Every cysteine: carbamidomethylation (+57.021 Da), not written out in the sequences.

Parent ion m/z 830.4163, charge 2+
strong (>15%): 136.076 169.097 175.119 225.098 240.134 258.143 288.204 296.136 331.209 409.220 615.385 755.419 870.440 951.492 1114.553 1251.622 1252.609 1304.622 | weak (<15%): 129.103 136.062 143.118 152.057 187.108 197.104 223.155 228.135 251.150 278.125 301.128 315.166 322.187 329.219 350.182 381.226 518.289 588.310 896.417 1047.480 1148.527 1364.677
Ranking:
#1 SHALHYGTSVFEGVR (99%)
Mods: none
Molecular formula: C74H110N22O22
Mass error: +0.9 ppm
Bond coverage: 7 of 14
Protein: Branched-chain-amino-acid aminotransferase (ilvE, B4F1U2)
Protein's organism: Proteus mirabilis
Measured neutral mass: 1658.818 Da
Peptide ends: one end was not made by the enzyme
Residues whose order the peaks leave open: S1-H2, G7-E12, G13-V14
Fragment assignments:
175.119 y1
331.209 y3
951.492 y9
1114.553 y10
1251.622 y11
225.098 b2
296.136 b3
409.220 b4
278.125 b3-H2O
197.104 a2
381.226 a4
169.097 int SV-H2O
187.108 int SV
223.155 int LH-CO
251.150 int LH
301.128 int HY
322.187 int HAL
136.076 Imm-Y

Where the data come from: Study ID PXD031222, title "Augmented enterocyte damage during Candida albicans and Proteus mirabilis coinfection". Species in the dataset: Candida albicans and Proteus mirabilis HI4320. Experimental condition: strain: HI4320; medium: KBM cell culture medium; treatment: none (unconditioned medium); time: 5 h. Protease: trypsin. The instrument in this experiment was Q Exactive HF.